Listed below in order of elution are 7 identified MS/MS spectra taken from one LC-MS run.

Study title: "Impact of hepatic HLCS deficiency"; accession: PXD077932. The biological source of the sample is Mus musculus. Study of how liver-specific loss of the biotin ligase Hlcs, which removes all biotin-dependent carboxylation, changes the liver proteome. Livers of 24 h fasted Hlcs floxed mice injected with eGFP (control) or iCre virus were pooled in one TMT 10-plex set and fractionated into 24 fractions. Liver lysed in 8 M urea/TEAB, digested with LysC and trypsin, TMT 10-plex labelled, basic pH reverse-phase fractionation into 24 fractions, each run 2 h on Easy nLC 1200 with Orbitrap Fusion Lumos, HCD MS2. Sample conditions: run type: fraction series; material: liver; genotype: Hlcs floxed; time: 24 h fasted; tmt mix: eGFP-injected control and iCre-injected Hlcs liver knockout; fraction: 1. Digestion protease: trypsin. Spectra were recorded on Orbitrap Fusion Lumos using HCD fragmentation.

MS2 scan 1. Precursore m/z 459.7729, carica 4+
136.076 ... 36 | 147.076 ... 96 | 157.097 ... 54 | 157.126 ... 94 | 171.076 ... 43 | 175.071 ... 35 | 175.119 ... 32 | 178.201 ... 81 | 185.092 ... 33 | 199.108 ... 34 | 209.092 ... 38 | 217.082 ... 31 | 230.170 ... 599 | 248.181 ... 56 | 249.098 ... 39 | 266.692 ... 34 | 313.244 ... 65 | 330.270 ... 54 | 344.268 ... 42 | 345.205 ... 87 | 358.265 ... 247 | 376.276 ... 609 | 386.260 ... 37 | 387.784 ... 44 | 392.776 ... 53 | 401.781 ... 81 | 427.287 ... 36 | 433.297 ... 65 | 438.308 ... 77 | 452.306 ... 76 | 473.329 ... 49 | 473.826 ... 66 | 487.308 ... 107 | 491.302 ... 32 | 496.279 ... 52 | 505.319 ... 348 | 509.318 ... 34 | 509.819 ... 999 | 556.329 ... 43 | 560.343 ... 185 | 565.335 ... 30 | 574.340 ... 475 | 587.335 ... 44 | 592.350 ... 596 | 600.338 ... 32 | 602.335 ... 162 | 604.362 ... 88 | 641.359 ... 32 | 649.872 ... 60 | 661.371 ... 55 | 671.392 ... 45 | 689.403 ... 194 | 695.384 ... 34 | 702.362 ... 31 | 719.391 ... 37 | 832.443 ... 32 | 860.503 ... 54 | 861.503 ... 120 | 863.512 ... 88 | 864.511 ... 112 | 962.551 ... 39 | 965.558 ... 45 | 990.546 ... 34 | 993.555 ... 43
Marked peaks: 157.10 -> int PS-CO | 185.09 -> int PS | 217.08 -> int TD | 230.17 -> whole tag | 330.27 -> a1 | 345.21 -> y4++ | 358.27 -> b1 | 376.28 -> y1 | 392.78 -> b3-H2O++ | 401.78 -> b3++ | 452.31 -> b4++ | 487.31 -> y2-H2O | 505.32 -> y2 | 509.82 -> b5++ | 565.34 -> b6-H2O++ | 574.34 -> b6++ | 592.35 -> y3 | 661.37 -> int K[TMT6plex]STD | 671.39 -> y4-H2O | 689.40 -> y4
Call: [TMT6plex]-KK[TMT6plex]STDEPSEK[TMT6plex] (high)
Modifications: a TMT 6/10/11-plex tag on the N-terminus, a TMT 6/10/11-plex tag on K2 and a TMT 6/10/11-plex tag on K10
Theoretical neutral mass: 1835.0609 Da
Error: +0.9 ppm
Order not fixed by the main ion series: K2-S3

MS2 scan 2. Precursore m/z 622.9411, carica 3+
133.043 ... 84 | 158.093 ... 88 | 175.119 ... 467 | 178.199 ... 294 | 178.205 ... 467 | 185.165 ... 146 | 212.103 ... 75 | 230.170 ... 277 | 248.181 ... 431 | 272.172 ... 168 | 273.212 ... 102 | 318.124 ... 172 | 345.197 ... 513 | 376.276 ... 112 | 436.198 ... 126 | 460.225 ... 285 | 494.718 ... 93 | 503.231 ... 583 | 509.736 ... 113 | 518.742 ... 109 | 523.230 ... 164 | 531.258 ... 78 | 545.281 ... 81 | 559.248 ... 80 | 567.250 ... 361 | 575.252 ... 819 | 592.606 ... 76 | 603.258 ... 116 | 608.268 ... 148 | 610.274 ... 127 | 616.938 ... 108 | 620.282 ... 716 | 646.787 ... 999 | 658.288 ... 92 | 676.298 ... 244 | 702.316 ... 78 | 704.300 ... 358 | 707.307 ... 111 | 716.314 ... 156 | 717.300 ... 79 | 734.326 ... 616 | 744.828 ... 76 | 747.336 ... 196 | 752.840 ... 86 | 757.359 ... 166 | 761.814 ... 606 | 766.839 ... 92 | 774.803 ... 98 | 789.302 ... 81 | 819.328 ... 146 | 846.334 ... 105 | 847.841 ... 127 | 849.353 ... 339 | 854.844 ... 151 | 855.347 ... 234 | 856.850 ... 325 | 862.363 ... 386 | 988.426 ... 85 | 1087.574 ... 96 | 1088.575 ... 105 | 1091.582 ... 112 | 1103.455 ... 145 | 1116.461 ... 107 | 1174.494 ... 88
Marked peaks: 133.04 -> immonium C(cam) | 158.09 -> y1-NH3 | 175.12 -> y1 | 212.10 -> int NP | 230.17 -> whole tag | 318.12 -> y2-NH3 | 345.20 -> b1 | 436.20 -> y3 | 460.23 -> b2 | 494.72 -> y8-NH3++ | 503.23 -> y8++ | 509.74 -> b7++ | 523.23 -> y4 | 567.25 -> b8++ | 575.25 -> b3 | 603.26 -> y5-NH3 | 616.94 -> precursor-H2O+++ | 620.28 -> y5 | 646.79 -> y11++ | 658.29 -> b4-H2O | 676.30 -> b4 | 704.30 -> y12++ | 707.31 -> b11-H2O++ | 716.31 -> b11++ | 717.30 -> y6-NH3 | 734.33 -> y6 | 747.34 -> b5 | 761.81 -> y13++ | 766.84 -> b12++ | 849.35 -> y7 | 862.36 -> b6 | 988.43 -> y8-NH3 | 1103.46 -> y9-NH3 | 1116.46 -> b8-NH3 | 1174.49 -> y10-NH3
Call: [TMT6plex]-N[Deamidated]DDTADRDNPSTC[Carbamidomethyl]R (very high)
Modifications: a TMT 6/10/11-plex tag on the N-terminus, deamidation on N1 and carbamidomethylation on C13
Theoretical neutral mass: 1865.8013 Da
Error: +0.1 ppm
Order not fixed by the main ion series: none

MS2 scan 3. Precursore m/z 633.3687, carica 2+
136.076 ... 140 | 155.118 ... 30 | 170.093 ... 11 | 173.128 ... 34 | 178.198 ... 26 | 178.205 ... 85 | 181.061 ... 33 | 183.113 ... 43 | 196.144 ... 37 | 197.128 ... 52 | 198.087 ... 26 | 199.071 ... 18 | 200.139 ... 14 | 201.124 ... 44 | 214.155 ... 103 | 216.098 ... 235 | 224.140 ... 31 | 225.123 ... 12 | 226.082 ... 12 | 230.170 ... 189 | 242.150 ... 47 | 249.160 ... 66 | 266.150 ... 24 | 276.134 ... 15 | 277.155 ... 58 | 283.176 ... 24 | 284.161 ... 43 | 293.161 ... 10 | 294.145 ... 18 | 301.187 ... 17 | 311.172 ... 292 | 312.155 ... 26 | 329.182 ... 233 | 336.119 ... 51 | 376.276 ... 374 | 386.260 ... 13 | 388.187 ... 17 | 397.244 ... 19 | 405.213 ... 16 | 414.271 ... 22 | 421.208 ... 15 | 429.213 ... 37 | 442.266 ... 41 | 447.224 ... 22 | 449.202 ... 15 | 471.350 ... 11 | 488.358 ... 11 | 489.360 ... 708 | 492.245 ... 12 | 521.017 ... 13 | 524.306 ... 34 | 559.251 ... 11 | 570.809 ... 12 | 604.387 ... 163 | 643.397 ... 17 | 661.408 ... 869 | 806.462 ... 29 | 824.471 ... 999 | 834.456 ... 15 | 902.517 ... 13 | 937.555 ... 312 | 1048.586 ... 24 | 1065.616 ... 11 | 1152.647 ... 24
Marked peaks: 136.08 -> immonium Y | 173.13 -> a2 | 183.11 -> b2-H2O | 198.09 -> int SQ-H2O | 201.12 -> b2 | 214.16 -> int QL-CO | 216.10 -> int SQ | 230.17 -> whole tag | 242.15 -> int QL | 249.16 -> int LY-CO | 277.16 -> int LY | 301.19 -> a3 | 311.17 -> b3-H2O | 312.16 -> b3-NH3 | 329.18 -> b3 | 336.12 -> int YGD | 376.28 -> y1 | 405.21 -> int QLY | 414.27 -> a4 | 442.27 -> b4 | 449.20 -> int LYGD | 471.35 -> y2-H2O | 489.36 -> y2 | 492.25 -> int SQLY | 524.31 -> y7-H2O++ | 604.39 -> y3 | 643.40 -> y4-H2O | 661.41 -> y4 | 806.46 -> y5-H2O | 824.47 -> y5 | 937.56 -> y6 | 1048.59 -> y7-NH3 | 1065.62 -> y7 | 1152.65 -> y8
Call: ISQLYGDLK[TMT6plex] (very high)
Modifications: a TMT 6/10/11-plex tag on K9
Theoretical neutral mass: 1264.7230 Da
Error: -0.1 ppm
Order not fixed by the main ion series: none

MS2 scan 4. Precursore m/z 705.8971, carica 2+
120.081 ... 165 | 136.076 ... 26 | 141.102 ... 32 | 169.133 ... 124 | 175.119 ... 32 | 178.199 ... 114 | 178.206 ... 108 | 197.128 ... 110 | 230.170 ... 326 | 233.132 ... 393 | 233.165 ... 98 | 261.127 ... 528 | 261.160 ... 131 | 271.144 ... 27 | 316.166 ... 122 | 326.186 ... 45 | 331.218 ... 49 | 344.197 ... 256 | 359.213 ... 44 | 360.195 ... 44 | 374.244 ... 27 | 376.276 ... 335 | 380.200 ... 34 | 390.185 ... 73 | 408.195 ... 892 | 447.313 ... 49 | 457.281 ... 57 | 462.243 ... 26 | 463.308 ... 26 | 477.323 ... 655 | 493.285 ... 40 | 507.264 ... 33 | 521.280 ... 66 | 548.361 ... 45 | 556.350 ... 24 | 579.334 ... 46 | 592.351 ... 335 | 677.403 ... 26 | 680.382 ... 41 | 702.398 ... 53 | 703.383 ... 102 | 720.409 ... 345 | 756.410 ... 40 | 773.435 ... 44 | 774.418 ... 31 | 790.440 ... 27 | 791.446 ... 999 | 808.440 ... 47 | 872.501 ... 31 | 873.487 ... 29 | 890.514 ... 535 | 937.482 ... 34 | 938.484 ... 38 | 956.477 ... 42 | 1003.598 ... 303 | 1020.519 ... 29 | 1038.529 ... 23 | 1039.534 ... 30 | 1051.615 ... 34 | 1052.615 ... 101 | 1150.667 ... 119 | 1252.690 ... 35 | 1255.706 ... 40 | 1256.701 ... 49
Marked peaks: 120.08 -> immonium F | 197.13 -> b2-CH4SO | 230.17 -> whole tag | 233.13 -> a2 | 233.17 -> int LF-CO | 261.13 -> b2 | 261.16 -> int LF | 344.20 -> b3-CH4SO | 374.24 -> int LFL | 376.28 -> y1 | 380.20 -> a3 | 390.19 -> b3-H2O | 408.20 -> b3 | 457.28 -> b4-CH4SO | 477.32 -> y2 | 493.29 -> a4 | 521.28 -> b4 | 556.35 -> b5-CH4SO | 592.35 -> y3 | 702.40 -> y4-H2O | 703.38 -> y4-NH3 | 720.41 -> y4 | 773.44 -> y5-H2O | 774.42 -> y5-NH3 | 791.45 -> y5 | 872.50 -> y6-H2O | 873.49 -> y6-NH3 | 890.51 -> y6 | 1003.60 -> y7 | 1150.67 -> y8
Call: M[Oxidation]LFLVAQDTK[TMT6plex] (very high)
Modifications: oxidation on M1 and a TMT 6/10/11-plex tag on K10
Theoretical neutral mass: 1409.7791 Da
Error: +0.4 ppm
Order not fixed by the main ion series: M1-L2

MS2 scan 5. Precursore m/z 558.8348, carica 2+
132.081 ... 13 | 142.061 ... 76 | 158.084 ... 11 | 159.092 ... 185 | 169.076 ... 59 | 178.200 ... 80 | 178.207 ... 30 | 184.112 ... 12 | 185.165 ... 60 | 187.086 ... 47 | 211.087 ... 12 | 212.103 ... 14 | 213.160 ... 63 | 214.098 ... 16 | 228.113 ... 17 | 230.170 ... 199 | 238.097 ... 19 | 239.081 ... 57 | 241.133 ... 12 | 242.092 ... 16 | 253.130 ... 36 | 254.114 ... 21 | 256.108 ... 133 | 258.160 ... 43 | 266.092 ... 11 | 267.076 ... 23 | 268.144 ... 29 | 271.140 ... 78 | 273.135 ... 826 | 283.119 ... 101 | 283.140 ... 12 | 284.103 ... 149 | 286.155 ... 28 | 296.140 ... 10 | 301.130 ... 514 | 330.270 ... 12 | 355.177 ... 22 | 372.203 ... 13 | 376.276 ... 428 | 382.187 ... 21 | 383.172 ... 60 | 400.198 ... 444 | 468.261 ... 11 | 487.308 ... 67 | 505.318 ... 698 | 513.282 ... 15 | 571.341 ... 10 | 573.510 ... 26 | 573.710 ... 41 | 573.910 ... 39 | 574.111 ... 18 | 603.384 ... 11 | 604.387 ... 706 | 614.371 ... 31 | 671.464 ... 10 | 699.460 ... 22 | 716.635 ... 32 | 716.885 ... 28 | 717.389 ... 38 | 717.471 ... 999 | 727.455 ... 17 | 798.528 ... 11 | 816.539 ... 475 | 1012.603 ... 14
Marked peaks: 159.09 -> immonium W | 185.17 -> int VL-CO | 213.16 -> int VL | 230.17 -> whole tag | 258.16 -> int WV-CO | 273.14 -> a2 | 283.12 -> b2-H2O | 284.10 -> b2-NH3 | 286.16 -> int WV | 301.13 -> b2 | 372.20 -> a3 | 376.28 -> y1 | 382.19 -> b3-H2O | 383.17 -> b3-NH3 | 400.20 -> b3 | 487.31 -> y2-H2O | 505.32 -> y2 | 513.28 -> b4 | 604.39 -> y3 | 699.46 -> y4-H2O | 717.47 -> y4 | 798.53 -> y5-H2O | 816.54 -> y5
Call: NWVLVEK[TMT6plex] (very high)
Modifications: a TMT 6/10/11-plex tag on K7
Theoretical neutral mass: 1115.6542 Da
Error: +0.8 ppm
Order not fixed by the main ion series: N1-W2

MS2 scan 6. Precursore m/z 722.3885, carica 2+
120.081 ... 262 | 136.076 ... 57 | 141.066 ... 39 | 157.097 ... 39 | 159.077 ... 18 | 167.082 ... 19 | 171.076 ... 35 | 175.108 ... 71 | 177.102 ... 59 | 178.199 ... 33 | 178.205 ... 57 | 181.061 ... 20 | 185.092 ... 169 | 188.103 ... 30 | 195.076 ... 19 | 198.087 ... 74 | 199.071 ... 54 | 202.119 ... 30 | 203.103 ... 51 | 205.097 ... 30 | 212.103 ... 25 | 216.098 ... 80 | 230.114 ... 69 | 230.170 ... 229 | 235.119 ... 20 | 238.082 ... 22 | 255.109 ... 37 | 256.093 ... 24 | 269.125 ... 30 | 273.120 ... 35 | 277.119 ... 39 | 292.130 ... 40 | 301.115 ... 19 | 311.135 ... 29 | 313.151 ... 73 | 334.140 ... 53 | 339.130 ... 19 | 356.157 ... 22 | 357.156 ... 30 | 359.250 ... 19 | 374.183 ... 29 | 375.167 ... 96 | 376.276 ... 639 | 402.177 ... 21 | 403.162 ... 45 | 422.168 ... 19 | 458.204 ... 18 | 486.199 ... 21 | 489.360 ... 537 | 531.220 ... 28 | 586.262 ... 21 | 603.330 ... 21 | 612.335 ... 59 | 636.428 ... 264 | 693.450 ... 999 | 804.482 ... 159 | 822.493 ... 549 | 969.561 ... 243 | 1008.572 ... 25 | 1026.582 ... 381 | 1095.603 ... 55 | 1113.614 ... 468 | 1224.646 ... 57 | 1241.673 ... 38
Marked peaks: 120.08 -> immonium F | 175.11 -> a2 | 177.10 -> int GF-CO | 185.09 -> b2-H2O | 188.10 -> int QS-CO | 198.09 -> int QS-H2O | 202.12 -> int TQ-CO | 203.10 -> b2 | 205.10 -> int GF | 212.10 -> int TQ-H2O | 216.10 -> int QS | 230.11 -> int TQ | 230.17 -> whole tag | 255.11 -> int QSG-H2O | 273.12 -> int QSG | 277.12 -> int FE | 292.13 -> int SGF | 313.15 -> b3-H2O | 334.14 -> int GFE | 359.25 -> y1-NH3 | 376.28 -> y1 | 489.36 -> y2 | 612.34 -> y9-H2O++ | 636.43 -> y3 | 693.45 -> y4 | 804.48 -> y5-H2O | 822.49 -> y5 | 969.56 -> y6 | 1008.57 -> y7-H2O | 1026.58 -> y7 | 1095.60 -> y8-H2O | 1113.61 -> y8 | 1224.65 -> y9-NH3 | 1241.67 -> y9
Call: TTQSGFEGFLK[TMT6plex] (very high)
Modifications: a TMT 6/10/11-plex tag on K11
Theoretical neutral mass: 1442.7608 Da
Error: +1.1 ppm
Order not fixed by the main ion series: none

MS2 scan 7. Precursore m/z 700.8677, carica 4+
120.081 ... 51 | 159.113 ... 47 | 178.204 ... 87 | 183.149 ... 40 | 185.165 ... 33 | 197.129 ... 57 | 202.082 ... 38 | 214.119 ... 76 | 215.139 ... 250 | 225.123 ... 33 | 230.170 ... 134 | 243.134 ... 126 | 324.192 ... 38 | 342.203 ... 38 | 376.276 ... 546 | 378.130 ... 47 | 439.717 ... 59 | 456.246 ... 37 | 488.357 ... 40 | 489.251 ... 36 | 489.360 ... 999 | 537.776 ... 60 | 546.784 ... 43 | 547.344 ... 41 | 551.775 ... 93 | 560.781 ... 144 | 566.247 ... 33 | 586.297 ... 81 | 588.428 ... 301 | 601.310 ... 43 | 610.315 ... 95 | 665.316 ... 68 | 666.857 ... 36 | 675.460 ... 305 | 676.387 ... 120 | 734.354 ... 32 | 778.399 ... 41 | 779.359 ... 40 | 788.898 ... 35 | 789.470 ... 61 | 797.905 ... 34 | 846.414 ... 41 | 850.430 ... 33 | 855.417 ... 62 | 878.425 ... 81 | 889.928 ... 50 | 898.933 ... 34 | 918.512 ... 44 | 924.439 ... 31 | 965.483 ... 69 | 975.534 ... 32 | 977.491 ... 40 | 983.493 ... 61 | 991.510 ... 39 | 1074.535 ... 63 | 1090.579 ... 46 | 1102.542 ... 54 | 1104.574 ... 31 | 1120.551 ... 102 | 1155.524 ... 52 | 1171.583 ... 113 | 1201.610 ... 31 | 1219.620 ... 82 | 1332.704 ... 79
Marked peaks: 120.08 -> immonium F | 202.08 -> int SN | 214.12 -> int VN | 215.14 -> a2 | 225.12 -> b2-H2O | 230.17 -> whole tag | 243.13 -> b2 | 324.19 -> b3-H2O | 342.20 -> b3 | 376.28 -> y1 | 378.13 -> int FDD | 456.25 -> b4 | 489.36 -> y2 | 551.78 -> b10-H2O++ | 560.78 -> b10++ | 588.43 -> y3 | 601.31 -> b11-H2O++ | 610.32 -> b11++ | 666.86 -> b12++ | 675.46 -> y4 | 788.90 -> b14-H2O++ | 797.91 -> b14++ | 846.41 -> b15-H2O++ | 855.42 -> b15++ | 889.93 -> b16-H2O++ | 898.93 -> b16++ | 965.48 -> b9-H2O | 983.49 -> b9 | 1102.54 -> b10-H2O | 1120.55 -> b10 | 1201.61 -> b11-H2O | 1219.62 -> b11 | 1332.70 -> b12
Call: EIVNVGHSFHVIFDDSSNQSVLK[TMT6plex] (very high)
Modifications: a TMT 6/10/11-plex tag on K23
Theoretical neutral mass: 2799.4394 Da
Error: +0.8 ppm
Order not fixed by the main ion series: E1-I2, V5-F9, F13-D14, S17-Q19